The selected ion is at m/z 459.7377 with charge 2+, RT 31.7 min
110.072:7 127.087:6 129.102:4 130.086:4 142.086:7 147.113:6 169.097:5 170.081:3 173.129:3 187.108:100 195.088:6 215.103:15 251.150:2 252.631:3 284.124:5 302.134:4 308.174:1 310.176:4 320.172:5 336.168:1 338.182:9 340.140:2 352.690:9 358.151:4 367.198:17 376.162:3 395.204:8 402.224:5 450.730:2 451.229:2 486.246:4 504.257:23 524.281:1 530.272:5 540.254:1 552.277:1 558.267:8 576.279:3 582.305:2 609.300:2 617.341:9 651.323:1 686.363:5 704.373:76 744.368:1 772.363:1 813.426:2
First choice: DVSLHGYK (99%)
Mods: none
Mass error: +0.2 ppm
Share of listed intensity explained: 87%
Bonds covered: 7 of 7
Protein match: Twinfilin-1 (TWF1, Q12792)
Protein positions: 128-135
Protein's organism: Homo sapiens
Interpreted peaks:
110.072 7 immonium H
127.087 6 unknown
129.102 4 y(1)-H2O
130.086 4 y(1)-NH3
142.086 7 unknown
147.113 6 y(1)
169.097 5 unknown
170.081 3 unknown
173.129 3 unknown
187.108 100 a(2)
195.088 6 int(HG)
215.103 15 b(2)
251.150 2 int(LH)
252.631 3 y(4)^2
284.124 5 b(3)-H2O
302.134 4 b(3)
308.174 1 int(LHG)
310.176 4 y(2)
320.172 5 int(SLH-H2O)
336.168 1 unknown
338.182 9 int(SLH)
340.140 2 unknown
352.690 9 y(6)^2
358.151 4 int(HGY)
367.198 17 y(3)
376.162 3 unknown
395.204 8 int(SLHG)
402.224 5 y(7)^2
450.730 2 prec-H2O^2
451.229 2 prec-NH3^2
486.246 4 y(4)-H2O
504.257 23 y(4)
524.281 1 a(5)
530.272 5 unknown
540.254 1 unknown
552.277 1 b(5)
558.267 8 unknown
576.279 3 unknown
582.305 2 unknown
609.300 2 b(6)
617.341 9 y(5)
651.323 1 unknown
686.363 5 y(6)-H2O
704.373 76 y(6)
744.368 1 a(7)
772.363 1 b(7)
813.426 2 unknown

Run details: The sample was taken from Homo sapiens. Dissociation method: HCD.